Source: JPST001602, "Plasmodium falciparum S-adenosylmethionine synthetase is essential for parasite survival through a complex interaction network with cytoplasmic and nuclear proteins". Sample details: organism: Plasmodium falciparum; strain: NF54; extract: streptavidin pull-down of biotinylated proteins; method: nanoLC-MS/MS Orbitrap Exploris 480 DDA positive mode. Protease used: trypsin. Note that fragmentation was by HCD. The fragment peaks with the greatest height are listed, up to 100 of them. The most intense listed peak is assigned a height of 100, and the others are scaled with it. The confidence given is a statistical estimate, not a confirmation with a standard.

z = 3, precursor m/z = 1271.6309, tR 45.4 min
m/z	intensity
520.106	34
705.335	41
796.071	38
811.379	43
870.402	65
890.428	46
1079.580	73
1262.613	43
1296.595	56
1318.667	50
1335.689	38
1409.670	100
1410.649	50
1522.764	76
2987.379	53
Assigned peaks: 705.335: b12^2+ | 870.402: b7 | 890.428: b15^2+ | 1079.580: y9 | 1296.595: b11 | 1318.667: y11-NH3 | 1335.689: y11 | 1409.670: b12 | 1522.764: b13
Likeliest peptide: EDILDHFPNTNILQEIENNDLQQYDNNLSIIK (confidence 0.60)
Neutral mass: 3811.871 Da